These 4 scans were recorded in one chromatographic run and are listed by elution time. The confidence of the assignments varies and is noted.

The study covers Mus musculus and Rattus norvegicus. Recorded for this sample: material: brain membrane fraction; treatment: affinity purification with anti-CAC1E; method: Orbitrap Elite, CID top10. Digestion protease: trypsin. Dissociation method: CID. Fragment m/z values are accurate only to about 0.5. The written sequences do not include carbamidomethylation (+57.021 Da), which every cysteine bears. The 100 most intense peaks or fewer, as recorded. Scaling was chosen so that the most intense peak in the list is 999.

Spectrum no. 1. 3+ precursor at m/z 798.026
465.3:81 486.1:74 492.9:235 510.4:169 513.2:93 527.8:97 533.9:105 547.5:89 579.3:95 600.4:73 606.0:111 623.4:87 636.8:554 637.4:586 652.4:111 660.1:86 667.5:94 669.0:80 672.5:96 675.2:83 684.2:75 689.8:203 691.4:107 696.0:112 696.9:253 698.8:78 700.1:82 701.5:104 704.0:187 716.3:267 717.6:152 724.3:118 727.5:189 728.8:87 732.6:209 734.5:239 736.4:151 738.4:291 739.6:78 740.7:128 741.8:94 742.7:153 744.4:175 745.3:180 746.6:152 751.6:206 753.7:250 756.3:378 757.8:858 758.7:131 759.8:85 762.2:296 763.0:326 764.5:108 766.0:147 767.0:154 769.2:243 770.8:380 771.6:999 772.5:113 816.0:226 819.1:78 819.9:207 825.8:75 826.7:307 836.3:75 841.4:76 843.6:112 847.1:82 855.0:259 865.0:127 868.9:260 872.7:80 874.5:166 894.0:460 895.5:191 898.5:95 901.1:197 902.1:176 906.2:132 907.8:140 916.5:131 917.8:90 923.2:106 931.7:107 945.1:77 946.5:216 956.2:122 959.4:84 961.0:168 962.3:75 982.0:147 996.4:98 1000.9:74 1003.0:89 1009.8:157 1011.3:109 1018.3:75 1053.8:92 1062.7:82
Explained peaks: no ion series assigned
Interpretation: no confident match

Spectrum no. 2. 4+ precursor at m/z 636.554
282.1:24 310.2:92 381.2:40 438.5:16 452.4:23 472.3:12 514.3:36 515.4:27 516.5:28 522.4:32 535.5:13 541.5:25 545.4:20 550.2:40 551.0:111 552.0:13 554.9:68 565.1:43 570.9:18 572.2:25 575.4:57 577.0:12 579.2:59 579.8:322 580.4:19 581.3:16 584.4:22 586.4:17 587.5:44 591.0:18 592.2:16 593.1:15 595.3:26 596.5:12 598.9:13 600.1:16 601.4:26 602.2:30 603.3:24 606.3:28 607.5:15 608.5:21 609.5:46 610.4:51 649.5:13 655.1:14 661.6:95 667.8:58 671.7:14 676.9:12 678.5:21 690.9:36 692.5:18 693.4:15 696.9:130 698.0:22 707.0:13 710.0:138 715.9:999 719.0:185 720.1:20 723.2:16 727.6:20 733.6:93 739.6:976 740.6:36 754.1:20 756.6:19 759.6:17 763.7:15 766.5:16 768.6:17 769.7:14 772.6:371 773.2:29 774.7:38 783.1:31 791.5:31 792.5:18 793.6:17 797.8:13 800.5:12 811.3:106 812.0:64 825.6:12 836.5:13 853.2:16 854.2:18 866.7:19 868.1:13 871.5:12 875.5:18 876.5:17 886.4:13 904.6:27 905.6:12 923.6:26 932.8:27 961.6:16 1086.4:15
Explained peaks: no ion series assigned
Interpretation: not identified

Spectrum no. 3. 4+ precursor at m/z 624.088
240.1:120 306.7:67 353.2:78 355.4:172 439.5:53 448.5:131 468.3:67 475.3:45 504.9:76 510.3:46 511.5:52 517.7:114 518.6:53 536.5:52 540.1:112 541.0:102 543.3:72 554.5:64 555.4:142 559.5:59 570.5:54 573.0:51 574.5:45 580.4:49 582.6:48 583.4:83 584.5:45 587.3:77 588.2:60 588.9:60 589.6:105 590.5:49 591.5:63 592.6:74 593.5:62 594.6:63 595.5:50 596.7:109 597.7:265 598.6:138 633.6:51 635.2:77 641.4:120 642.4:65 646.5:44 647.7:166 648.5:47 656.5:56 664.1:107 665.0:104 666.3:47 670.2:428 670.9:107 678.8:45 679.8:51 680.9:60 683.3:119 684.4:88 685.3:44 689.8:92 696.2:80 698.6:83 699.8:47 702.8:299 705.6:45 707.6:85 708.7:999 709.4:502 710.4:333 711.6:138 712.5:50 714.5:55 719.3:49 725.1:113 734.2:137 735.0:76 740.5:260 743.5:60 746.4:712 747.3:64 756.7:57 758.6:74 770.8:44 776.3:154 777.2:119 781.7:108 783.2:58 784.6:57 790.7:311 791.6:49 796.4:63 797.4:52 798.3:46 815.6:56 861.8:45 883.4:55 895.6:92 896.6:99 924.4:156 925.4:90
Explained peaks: no ion series assigned
Interpretation: no peptide assigned

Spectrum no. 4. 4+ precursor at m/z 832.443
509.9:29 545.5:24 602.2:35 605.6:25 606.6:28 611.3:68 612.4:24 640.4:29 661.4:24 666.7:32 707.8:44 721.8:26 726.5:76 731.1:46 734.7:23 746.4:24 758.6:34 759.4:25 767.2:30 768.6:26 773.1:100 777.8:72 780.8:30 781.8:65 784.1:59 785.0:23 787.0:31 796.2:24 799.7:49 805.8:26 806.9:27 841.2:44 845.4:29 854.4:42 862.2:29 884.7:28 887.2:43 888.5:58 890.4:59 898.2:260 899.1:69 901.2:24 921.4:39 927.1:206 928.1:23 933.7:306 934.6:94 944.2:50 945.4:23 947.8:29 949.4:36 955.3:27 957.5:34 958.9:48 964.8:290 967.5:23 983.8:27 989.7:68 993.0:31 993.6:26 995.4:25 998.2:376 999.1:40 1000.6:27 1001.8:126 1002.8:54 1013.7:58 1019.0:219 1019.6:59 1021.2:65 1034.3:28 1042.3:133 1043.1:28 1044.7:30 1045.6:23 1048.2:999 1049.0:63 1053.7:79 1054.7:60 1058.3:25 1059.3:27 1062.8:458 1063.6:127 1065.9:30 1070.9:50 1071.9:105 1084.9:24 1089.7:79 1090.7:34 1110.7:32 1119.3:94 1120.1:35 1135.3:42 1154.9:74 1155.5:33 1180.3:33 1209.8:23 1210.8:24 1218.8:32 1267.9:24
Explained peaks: no ion series assigned
Interpretation: not identified